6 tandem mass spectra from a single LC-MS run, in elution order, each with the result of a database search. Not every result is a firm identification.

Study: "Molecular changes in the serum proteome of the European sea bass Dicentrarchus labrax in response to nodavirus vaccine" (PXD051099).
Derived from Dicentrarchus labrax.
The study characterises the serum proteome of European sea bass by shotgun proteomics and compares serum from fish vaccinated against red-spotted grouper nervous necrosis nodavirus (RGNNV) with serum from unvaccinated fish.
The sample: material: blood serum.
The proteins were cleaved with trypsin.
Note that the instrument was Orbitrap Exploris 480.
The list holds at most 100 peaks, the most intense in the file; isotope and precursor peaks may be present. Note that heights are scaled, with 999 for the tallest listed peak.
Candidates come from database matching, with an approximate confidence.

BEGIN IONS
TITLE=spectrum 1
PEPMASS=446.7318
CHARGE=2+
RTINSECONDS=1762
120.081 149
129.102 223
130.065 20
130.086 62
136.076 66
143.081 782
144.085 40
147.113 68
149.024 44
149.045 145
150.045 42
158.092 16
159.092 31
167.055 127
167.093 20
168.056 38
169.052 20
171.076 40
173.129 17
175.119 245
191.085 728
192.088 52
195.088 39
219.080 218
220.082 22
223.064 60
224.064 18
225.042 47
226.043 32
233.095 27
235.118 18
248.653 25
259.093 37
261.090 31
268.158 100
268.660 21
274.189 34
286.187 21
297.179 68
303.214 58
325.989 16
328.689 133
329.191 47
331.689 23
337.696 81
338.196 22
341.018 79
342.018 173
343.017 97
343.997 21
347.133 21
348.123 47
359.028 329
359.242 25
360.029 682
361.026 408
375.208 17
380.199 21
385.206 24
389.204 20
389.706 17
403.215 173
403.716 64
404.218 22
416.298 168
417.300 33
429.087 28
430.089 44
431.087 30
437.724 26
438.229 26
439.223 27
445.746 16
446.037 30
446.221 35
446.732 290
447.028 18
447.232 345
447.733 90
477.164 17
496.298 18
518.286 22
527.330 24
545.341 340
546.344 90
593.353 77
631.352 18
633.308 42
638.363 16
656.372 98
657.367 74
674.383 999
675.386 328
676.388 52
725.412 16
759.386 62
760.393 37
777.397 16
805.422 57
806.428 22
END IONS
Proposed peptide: SMEELKR (secure, 99%)
Mods: none; Calculated monoisotopic mass: 891.4484 Da; Intensity explained: 46%; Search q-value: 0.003; Specificity: one end was not made by the enzyme
Identified fragments: y1 (175.119), y2 (303.214), y3 (416.298), y4 (545.341), y5 (674.383), y5²⁺ (337.696), y6 (805.422), y6²⁺ (403.215), b2 (219.080), b3 (348.123), b4 (477.164), y1-NH3 (158.092), y2-NH3 (286.187), y4-H2O (527.330), y5-H2O (656.372), y5-H2O²⁺ (328.689), a2 (191.085), precursor-H2O²⁺ (437.724), precursor²⁺ (446.732), int ME-CO (233.095), int EE (259.093), int ME (261.090), a2 iso1 (192.088), b2 iso1 (220.082), y5-H2O²⁺ iso1 (329.191), y5²⁺ iso1 (338.196), y6²⁺ iso1 (403.716), y6²⁺ iso2 (404.218), y3 iso1 (417.300), precursor-H2O²⁺ iso1 (438.229), y4 iso1 (546.344), y5 iso1 (675.386), y5 iso2 (676.388), y6 iso1 (806.428)

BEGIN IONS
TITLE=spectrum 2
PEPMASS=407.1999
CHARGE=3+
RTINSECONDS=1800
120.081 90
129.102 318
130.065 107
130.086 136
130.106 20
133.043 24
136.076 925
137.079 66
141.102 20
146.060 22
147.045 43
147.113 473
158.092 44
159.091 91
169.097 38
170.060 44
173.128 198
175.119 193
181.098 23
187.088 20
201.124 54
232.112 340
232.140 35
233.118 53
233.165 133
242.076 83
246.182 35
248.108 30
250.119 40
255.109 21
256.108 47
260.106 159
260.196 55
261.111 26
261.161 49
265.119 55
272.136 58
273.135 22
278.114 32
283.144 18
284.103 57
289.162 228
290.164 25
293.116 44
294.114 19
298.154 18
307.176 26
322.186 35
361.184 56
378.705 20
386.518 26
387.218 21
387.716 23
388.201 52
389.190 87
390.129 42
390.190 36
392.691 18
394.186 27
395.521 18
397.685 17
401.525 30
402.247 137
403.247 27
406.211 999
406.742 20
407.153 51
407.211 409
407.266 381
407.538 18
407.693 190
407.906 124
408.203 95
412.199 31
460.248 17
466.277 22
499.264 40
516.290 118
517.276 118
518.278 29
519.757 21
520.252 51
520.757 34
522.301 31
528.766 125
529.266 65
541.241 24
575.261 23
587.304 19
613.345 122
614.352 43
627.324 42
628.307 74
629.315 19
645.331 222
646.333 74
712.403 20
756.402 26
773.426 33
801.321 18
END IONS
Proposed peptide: YN[Ammonia-loss]WKENLNR (favoured, 65%)
Identified fragments: y1 (175.119), y2 (289.162), y3 (402.247), y4 (516.290), y5 (645.331), y6 (773.426), y6²⁺ (387.218), y8²⁺ (528.766), b4 (575.261), y1-NH3 (158.092), y2-NH3 (272.136), y4-NH3 (499.264), y5-H2O (627.324), y5-NH3 (628.307), y6-NH3 (756.402), y6-NH3²⁺ (378.705), y8-H2O²⁺ (519.757), y8-NH3²⁺ (520.252), b6-NH3 (801.321), precursor-NH3³⁺ (401.525), int N[Ammonia-loss]WK (412.199), int N[Ammonia-loss]WKE (541.241), imm. Y (136.076), imm. W (159.091), imm. Y iso1 (137.079), y2 iso1 (290.164), y3 iso1 (403.247), y8-NH3²⁺ iso1 (520.757), y8²⁺ iso1 (529.266), y5-NH3 iso1 (629.315), y5 iso1 (646.333)

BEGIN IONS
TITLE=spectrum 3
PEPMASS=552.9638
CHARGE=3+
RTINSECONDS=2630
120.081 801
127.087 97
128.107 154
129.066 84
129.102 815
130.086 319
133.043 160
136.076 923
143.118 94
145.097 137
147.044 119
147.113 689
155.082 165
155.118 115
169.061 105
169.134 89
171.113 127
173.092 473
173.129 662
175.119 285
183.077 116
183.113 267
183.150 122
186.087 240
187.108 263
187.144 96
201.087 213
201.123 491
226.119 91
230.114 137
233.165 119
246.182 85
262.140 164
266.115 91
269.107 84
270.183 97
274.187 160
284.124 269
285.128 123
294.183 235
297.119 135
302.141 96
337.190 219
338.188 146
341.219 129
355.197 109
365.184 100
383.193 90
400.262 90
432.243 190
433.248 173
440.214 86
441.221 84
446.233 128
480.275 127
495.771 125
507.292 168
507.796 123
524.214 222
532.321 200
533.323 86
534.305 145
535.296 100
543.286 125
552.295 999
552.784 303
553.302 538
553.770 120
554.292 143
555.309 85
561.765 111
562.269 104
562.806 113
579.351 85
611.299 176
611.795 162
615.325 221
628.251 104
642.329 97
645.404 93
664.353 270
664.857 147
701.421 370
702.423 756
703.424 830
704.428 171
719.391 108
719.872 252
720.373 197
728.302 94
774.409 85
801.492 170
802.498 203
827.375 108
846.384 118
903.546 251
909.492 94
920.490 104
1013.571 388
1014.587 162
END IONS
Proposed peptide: VTQGQEPSHLVSVFK picked at isotope +1 (secure, 99%)
Mods: none; Calculated monoisotopic mass: 1654.8679 Da; Intensity explained: 30%; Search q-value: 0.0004
Identified fragments: y1 (147.113), y2 (294.183), y4 (480.275), y5 (579.351), y9 (1013.571), y9²⁺ (507.292), y12²⁺ (664.353), b2 (201.123), b8 (827.375), y1-H2O (129.102), y1-NH3 (130.086), y10-H2O²⁺ (562.806), y13-H2O²⁺ (719.391), y13-NH3²⁺ (719.872), b2-H2O (183.113), a2 (173.129), int PSHLV (534.305), imm. F (120.081), y9²⁺ iso1 (507.796), y12²⁺ iso1 (664.857), y13-NH3²⁺ iso1 (720.373)

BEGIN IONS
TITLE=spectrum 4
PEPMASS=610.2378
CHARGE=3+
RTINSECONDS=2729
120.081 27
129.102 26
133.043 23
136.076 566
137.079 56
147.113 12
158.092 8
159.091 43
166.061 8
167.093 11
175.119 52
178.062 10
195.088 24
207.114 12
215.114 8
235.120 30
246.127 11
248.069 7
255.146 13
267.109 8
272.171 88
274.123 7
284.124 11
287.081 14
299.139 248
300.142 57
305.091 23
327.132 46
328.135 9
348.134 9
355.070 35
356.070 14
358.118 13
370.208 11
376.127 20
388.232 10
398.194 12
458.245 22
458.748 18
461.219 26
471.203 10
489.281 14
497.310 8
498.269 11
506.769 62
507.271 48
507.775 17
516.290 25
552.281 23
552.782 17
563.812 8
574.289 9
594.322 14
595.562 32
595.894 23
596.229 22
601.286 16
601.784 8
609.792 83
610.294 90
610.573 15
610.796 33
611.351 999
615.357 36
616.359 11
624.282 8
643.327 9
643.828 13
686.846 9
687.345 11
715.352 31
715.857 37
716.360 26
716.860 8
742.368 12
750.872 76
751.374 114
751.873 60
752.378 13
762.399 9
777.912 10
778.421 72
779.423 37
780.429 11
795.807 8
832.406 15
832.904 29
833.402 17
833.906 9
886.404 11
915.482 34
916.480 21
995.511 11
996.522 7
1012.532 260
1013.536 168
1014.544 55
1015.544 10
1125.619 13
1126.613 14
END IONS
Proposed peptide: not identified

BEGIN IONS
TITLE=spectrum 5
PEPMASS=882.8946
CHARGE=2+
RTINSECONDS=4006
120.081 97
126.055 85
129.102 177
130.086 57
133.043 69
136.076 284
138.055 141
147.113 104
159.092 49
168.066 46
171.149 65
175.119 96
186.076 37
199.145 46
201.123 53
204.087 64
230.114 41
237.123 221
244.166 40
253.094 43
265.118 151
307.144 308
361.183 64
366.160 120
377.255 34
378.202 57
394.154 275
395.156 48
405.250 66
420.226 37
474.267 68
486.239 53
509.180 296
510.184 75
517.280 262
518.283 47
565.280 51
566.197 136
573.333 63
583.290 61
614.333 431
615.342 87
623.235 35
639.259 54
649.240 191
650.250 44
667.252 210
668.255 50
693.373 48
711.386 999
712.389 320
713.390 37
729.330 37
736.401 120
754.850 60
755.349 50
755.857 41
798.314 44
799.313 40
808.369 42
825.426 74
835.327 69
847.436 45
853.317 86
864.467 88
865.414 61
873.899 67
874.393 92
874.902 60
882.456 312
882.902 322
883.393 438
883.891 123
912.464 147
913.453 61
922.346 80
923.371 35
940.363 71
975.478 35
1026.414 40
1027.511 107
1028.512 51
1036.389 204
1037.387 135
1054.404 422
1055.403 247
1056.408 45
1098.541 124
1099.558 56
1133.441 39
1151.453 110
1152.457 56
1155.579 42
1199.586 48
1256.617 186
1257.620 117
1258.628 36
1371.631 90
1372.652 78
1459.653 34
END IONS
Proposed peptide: C[Pyro-carbamidomethyl]LHDGTWSNPPPLC[Carbamidomethyl]K (favoured, 75%)
Identified fragments: y1 (147.113), y2 (307.144), y3 (420.226), y4 (517.280), y5 (614.333), y6 (711.386), y7 (825.426), y8 (912.464), y9 (1098.541), y10 (1199.586), y11 (1256.617), y12 (1371.631), y13²⁺ (754.850), b3 (394.154), b4 (509.180), b5 (566.197), b6 (667.252), b8 (940.363), b9 (1054.404), b10 (1151.453), y1-H2O (129.102), y1-NH3 (130.086), b6-H2O (649.240), b7-H2O (835.327), b8-H2O (922.346), b9-H2O (1036.389), b10-H2O (1133.441), a3 (366.160), a6 (639.259), a9 (1026.414), precursor-H2O²⁺ (873.899), precursor-NH3²⁺ (874.393), int HD (253.094), int PPPL (405.250), int PPPLC[Carbamidomethyl] (565.280), imm. C(cam) (133.043), imm. W (159.092), b3 iso1 (395.156), b4 iso1 (510.184), y4 iso1 (518.283), y5 iso1 (615.342), b6 iso1 (668.255), y6 iso1 (712.389), y6 iso2 (713.390), y13²⁺ iso1 (755.349), y13²⁺ iso2 (755.857), precursor-NH3²⁺ iso1 (874.902), b9-H2O iso1 (1037.387), b9 iso1 (1055.403), b9 iso2 (1056.408), b10 iso1 (1152.457), y11 iso1 (1257.620), y11 iso2 (1258.628)

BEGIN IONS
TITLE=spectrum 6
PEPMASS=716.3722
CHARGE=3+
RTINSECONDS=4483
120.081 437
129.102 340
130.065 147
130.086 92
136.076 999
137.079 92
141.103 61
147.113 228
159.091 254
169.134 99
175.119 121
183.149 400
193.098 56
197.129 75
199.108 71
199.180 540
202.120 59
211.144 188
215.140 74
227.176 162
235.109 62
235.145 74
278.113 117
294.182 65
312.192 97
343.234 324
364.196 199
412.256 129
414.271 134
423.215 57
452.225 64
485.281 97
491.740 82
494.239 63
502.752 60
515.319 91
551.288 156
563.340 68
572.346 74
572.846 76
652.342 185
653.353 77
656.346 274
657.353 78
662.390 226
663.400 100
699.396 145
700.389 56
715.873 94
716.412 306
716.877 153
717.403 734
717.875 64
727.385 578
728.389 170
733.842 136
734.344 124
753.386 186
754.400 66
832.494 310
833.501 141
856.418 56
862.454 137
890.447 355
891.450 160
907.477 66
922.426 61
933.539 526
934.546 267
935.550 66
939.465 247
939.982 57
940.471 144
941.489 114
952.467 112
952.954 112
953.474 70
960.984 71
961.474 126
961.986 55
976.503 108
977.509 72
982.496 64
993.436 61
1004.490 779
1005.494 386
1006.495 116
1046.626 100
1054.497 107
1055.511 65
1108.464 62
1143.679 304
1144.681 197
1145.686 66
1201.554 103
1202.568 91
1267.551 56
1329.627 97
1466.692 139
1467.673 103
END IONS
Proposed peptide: LIPLSR[Deamidated]HQFDWTTVNYR (secure, 98%)
Mods: citrullination on R6; Calculated monoisotopic mass: 2146.0960 Da; Intensity explained: 27%
Identified fragments: y1 (175.119), y3 (452.225), y4 (551.288), y5 (652.342), y6 (753.386), y7 (939.465), y8 (1054.497), y9 (1201.554), y10 (1329.627), y11 (1466.692), y11²⁺ (733.842), y15²⁺ (960.984), b2 (227.176), y7-NH3 (922.426), y15-NH3²⁺ (952.467), a2 (199.180), imm. F (120.081), imm. Y (136.076), imm. W (159.091), imm. Y iso1 (137.079), y11²⁺ iso1 (734.344), y7 iso1 (940.471)